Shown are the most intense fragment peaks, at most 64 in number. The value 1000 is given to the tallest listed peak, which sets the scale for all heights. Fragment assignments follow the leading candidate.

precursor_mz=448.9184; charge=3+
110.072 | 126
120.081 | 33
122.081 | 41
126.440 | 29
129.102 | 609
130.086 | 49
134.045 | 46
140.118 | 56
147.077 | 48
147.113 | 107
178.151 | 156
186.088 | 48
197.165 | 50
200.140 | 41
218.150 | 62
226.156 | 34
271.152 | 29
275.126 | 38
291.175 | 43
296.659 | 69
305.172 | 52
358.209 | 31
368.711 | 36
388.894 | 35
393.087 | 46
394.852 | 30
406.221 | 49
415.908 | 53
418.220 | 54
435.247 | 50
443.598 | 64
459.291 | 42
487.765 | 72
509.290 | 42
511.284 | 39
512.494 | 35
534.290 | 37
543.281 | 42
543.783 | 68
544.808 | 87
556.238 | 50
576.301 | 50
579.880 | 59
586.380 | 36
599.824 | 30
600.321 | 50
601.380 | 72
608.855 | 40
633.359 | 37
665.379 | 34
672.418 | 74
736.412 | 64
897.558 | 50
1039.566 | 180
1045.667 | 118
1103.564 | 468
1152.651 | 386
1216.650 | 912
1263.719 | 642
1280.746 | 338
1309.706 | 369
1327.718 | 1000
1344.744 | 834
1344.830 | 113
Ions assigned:
110.07	immonium H
129.10	y1-H2O
130.09	y1-NH3
147.11	y1
296.66	b5-NH3++
305.17	b5++
368.71	y6++
406.22	y10+++
487.77	y8++
543.28	y9-H2O++
599.82	b10++
601.38	y5-CH4SO
665.38	y5
672.42	y6-CH4SO
736.41	y6
1039.57	y9-CH4SO
1103.56	y9
1152.65	y10-CH4SO
1216.65	y10
1344.74	precursor
Top hit: KLETHASM[+15.9949]RKK
Estimated confidence: 99%
Also possible: nothing close
Elemental formula: C56H101N19O17S | Calculated monoisotopic mass: 1343.7344 Da | Error: -0.7 ppm | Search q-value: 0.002 | Source protein: Ran-binding protein 6 (RANBP6, O60518) | Species: Homo sapiens | Order taken from the database: T4-H5, S7-K10

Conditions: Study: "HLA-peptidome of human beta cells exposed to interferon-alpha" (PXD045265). The sample was taken from Homo sapiens. Recorded for this sample: strain: ECN90 beta-cell line; material: pancreatic beta cells; treatment: interferon-alpha; fraction: odd HPLC fractions pool. The peptides were not produced by a protease digestion step. For these measurements the instrument was Q Exactive HF.